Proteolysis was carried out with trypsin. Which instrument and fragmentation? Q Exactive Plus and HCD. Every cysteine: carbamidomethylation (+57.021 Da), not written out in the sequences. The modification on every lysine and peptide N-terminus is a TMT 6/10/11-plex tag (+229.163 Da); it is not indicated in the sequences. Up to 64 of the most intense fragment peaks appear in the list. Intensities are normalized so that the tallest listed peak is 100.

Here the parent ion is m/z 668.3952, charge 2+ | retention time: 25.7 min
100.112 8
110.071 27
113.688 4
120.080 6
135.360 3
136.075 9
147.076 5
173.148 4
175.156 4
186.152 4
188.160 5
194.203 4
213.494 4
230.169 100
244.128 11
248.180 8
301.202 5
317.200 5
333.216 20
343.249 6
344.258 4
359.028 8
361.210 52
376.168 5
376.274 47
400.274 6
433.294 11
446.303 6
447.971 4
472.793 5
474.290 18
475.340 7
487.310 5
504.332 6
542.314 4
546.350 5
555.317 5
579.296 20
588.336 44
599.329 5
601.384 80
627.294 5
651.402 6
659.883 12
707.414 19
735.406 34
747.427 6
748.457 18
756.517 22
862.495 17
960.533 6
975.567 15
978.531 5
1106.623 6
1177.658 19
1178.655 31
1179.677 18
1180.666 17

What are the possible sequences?
MINFPQK (0.98)

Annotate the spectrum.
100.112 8 ?
110.071 27 ?
113.688 4 ?
120.080 6 imm(F)
135.360 3 ?
136.075 9 ?
147.076 5 ?
173.148 4 ?
175.156 4 ?
186.152 4 ?
188.160 5 ?
194.203 4 ?
213.494 4 ?
230.169 100 intact tag
244.128 11 ?
248.180 8 ?
301.202 5 ?
317.200 5 ?
333.216 20 a1
343.249 6 ?
344.258 4 ?
359.028 8 ?
361.210 52 b1
376.168 5 ?
376.274 47 y1
400.274 6 ?
433.294 11 ?
446.303 6 a2
447.971 4 ?
472.793 5 ?
474.290 18 b2
475.340 7 ?
487.310 5 y2-17
504.332 6 y2
542.314 4 ?
546.350 5 ?
555.317 5 ?
579.296 20 ?
588.336 44 b3
599.329 5 ?
601.384 80 y3
627.294 5 ?
651.402 6 ?
659.883 12 prec-17(2+)
707.414 19 ?
735.406 34 b4
747.427 6 ?
748.457 18 y4
756.517 22 ?
862.495 17 y5
960.533 6 ?
975.567 15 ?
978.531 5 ?
1106.623 6 ?
1177.658 19 ?
1178.655 31 ?
1179.677 18 ?
1180.666 17 ?

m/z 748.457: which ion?
mz=748.457; ion=y4; description=the last 4 residues (FPQK), charge 1+